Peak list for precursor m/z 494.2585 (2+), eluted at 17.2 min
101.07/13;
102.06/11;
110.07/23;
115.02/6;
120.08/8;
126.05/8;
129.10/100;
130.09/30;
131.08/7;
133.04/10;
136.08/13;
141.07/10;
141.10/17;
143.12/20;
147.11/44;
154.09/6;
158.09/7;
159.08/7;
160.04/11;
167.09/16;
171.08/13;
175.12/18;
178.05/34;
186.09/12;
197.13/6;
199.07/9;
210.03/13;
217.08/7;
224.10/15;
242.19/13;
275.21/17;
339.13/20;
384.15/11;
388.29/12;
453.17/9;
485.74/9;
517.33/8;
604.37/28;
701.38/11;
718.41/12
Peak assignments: 147.11 y(1) +K, 275.21 y(2) +K, 388.29 y(3) +L, 517.33 y(4) +E, 604.37 y(5) +S, 718.41 y(6) +N, 199.07 b(2) +[Gln->pyro-Glu]-QS, 384.15 b(4) +AN, 129.10 y(1)-H2O, 130.09 y(1)-NH3, 701.38 y(6)-NH3, 453.17 b(5)-H2O, 171.08 a(2), 485.74 precursor-NH3^2, 101.07 imm Q, 102.06 imm E
Top hit: [Gln->pyro-Glu]-QSANSELKK 99%
Modified residues: cyclisation to pyroglutamate on the N-terminus | Theoretical neutral mass: 986.5033 Da | Explained intensity: 52% | Bond coverage: 7 of 8 | Neutral mass: 986.502 Da | Order not shown by the fragments: Q1-S2

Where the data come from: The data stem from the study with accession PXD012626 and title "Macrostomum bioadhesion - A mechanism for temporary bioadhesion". The sample derives from Macrostomum lignano. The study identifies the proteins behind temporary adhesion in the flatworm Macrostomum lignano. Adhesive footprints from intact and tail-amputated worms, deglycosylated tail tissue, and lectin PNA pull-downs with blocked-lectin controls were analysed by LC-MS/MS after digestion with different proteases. Recorded for this sample: strain: DV1; material: adhesive footprints. Digestion protease: trypsin. Acquired on Q Exactive with HCD.